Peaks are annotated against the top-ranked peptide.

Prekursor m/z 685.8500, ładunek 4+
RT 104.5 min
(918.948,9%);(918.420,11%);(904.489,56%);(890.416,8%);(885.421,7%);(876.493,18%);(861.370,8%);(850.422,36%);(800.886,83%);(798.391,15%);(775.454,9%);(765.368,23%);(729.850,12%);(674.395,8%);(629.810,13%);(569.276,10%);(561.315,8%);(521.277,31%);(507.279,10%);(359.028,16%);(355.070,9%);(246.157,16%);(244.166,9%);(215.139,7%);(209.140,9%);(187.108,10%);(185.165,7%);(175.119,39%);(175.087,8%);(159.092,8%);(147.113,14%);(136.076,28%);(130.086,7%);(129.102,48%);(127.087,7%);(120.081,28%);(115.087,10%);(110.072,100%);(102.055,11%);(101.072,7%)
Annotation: y(1) at 175.119 | y(9) at 861.370 | y(13)++ at 629.810 | y(15)++ at 729.850 | y(16)++ at 765.368 | y(17)++ at 800.886 | y(18)++ at 850.422 | y(19)++ at 918.948 | b(5) at 561.315 | b(6) at 674.395 | b(8) at 904.489 | b(9)++ at 521.277 | a(8) at 876.493 | internal LT at 215.139 | imm(E) at 102.055 | imm(H) at 110.072 | imm(F) at 120.081
What it could be: {"RFGTVLTEHVAAAELGARGEEAAGGDR": "strong, 90%"}
Molecular formula: C115H186N38O40
Monoisotopic mass: 2739.3689 Da
Bonds covered: 10 of 26
Protein: 5-hydroxymethyl-dUMP N-hydrolase (DNPH1, O43598)
Residues: 48-74
Organism: Homo sapiens
Stretches of unproven order: R1-V5, T7-E8, A13-E14, L15-R18, G19-D26

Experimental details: The sample analysed here came from Homo sapiens. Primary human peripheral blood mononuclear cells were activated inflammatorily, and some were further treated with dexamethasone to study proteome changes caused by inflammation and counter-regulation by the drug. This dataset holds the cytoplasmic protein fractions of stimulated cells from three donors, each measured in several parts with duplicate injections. Experimental condition: material: peripheral blood mononuclear cells; treatment: inflammatory stimulation; extract: cytoplasmic protein fraction; method: Q Exactive, shotgun LC-MS/MS. Enzymatic digestion was performed using trypsin. Ion dissociation was performed by HCD.